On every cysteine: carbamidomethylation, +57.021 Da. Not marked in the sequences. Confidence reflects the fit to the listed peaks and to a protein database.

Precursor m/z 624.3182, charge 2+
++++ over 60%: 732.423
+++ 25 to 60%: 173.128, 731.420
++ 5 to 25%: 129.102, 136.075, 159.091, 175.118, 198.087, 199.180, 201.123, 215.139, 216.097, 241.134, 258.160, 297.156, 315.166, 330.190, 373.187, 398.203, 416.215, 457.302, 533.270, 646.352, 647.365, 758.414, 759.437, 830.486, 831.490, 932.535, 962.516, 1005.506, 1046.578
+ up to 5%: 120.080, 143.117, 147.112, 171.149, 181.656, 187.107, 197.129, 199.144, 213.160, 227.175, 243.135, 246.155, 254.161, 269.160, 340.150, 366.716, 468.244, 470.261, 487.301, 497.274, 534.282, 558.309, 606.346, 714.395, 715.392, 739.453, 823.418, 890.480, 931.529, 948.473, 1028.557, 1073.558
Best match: ELDMLLTAGER
Est. probability: 0.90
Next best: nothing close
Chemical formula: C52H90N14O19S
Precursor error: -0.7 ppm
Share of listed intensity explained: 13%
Bond coverage: 6 of 10
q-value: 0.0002
Protein match: Aspartokinase (ask, P9WPX3)
Peak assignments: 175.118 y1 | 215.139 a2 | 243.135 b2 | 315.166 y6-NH3++ | 340.150 b3-H2O | 533.270 y5 | 646.352 y6 | 759.437 y7 | 890.480 y8 | 1005.506 y9
Looks chimeric with: SLNTVPFQIAR, charge 2, m/z 623.35; its peaks: 201.123 b2 | 246.155 y2 | 416.215 b4 | 487.301 y4 | 731.420 y6 | 830.486 y7

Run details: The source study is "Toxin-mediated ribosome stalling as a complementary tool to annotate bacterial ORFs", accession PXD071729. Sample source (organism): Mycobacterium tuberculosis H37Rv. Cleaved with trypsin. What were the spectra measured on? Orbitrap Eclipse.